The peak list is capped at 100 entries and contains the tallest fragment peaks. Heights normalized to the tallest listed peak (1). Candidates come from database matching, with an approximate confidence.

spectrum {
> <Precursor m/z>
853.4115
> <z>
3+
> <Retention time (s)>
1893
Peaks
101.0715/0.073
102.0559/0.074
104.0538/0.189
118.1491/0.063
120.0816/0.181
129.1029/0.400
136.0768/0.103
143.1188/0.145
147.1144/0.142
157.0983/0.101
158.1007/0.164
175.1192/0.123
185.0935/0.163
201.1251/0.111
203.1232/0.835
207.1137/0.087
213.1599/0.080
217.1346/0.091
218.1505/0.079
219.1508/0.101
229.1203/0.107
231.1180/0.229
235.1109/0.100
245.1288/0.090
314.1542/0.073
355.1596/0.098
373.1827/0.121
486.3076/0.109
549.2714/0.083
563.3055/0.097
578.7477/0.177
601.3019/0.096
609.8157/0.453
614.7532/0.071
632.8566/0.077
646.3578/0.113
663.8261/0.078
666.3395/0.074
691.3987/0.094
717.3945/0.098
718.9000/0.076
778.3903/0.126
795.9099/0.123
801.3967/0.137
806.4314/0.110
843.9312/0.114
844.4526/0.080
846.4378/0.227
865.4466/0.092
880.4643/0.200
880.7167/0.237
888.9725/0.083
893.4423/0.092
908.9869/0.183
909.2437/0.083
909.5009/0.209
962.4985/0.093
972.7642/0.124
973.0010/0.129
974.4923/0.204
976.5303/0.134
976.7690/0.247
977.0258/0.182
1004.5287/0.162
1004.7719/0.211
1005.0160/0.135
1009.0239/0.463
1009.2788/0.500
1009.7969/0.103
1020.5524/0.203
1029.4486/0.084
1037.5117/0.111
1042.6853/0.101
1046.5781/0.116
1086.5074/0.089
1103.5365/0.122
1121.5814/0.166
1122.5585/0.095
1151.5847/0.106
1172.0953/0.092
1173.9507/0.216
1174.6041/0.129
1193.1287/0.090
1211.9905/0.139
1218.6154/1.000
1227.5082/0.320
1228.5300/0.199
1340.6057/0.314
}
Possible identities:
#1 MVHTPW[Dioxidation]NEEAIPFQEAAEIGTR (prob. 0.35)
Observed mass: 2557.213 Da
Interpreted peaks:
y1	175.1192
y6	646.3578
y7	717.3945
y8	846.4378
y9	974.4923
y10	1121.5814
y11	1218.6154
y11^2	609.8157
y12^2	666.3395
b2	231.1180
b4^2	235.1109
b9^2	578.7477
b10	1227.5082
b11	1340.6057
y10-H2O	1103.5365
y11-NH3^2	601.3019
a2	203.1232
imm. Q	101.0715
imm. E	102.0559
imm. M	104.0538
imm. F	120.0816

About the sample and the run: Sample from Acididesulfobacillus acetoxydans. Recorded for this sample: strain: DSM 29876; material: cells; medium: anoxic basal medium with glycerol and yeast extract; time: mid-exponential phase; treatment: sulfate as electron acceptor (20 mM sulfate). Peptides were generated by digestion with trypsin. Instrument and fragmentation method: Orbitrap Exploris 480, HCD.